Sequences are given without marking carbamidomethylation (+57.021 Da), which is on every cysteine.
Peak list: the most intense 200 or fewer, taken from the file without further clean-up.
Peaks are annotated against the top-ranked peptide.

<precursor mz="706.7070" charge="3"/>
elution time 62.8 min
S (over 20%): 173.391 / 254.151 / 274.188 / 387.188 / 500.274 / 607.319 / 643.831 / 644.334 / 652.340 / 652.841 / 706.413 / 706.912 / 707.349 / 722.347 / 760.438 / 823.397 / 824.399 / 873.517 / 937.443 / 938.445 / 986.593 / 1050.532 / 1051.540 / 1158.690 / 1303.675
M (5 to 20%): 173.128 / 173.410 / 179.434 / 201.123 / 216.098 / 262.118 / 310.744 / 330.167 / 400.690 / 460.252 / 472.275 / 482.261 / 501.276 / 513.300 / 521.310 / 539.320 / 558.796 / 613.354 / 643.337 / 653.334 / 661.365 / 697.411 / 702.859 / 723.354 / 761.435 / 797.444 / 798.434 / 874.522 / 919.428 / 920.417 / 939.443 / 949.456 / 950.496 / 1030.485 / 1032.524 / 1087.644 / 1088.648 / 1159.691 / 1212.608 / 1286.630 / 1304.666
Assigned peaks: 274.19 = y2 +VR, 460.25 = y4 +AD, 607.32 = y5 +F, 722.35 = y6 +D, 823.40 = y7 +T, 937.44 = y8 +N, 1050.53 = y9 +I, 1303.68 = y12 +PGV, 652.34 = y12++, 702.86 = y13++ +T, 387.19 = b4, 500.27 = b5 +L, 613.35 = b6 +I, 919.43 = y8-H2O, 920.42 = y8-NH3, 1032.52 = y9-H2O, 1286.63 = y12-NH3, 643.34 = y12-H2O++, 643.83 = y12-NH3++, 254.15 = b3-H2O, 482.26 = b5-H2O, 797.44 = b8-H2O, 472.28 = a5, 216.10 = int(NT), 330.17 = int(ITD), 501.28 = b5 M+1, 644.33 = y12-NH3++ M+1, 652.84 = y12++ M+1, 723.35 = y6 M+1, 824.40 = y7 M+1, 938.45 = y8 M+1, 939.44 = y8 M+2, 1051.54 = y9 M+1
ID: GITDLITTPGVINTDFADVR 99%
PTMs: none
Chemical formula: C93H152N24O32
Precursor error: -0.6 ppm
Explained intensity: 60%
Cleavages seen: 12 of 19
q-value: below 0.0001
From protein: Cell division protein FtsZ (ftsZ, A0A0D8FTN2)
Taxon: Ferrimicrobium acidiphilum
Precursor neutral mass: 2117.099 Da
Order taken from the database: G1-D4, P9-V11, A17-D18, V19-R20

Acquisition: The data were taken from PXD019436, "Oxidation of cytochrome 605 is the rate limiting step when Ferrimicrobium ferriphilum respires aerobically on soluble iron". The sample analysed here came from Ferrimicrobium acidiphilum DSM 19497. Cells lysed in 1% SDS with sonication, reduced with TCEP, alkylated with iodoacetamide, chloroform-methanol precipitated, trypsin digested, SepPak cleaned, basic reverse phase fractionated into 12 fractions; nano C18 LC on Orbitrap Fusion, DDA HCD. Digest: trypsin. MS2 spectra: HCD, acquired on Orbitrap Fusion.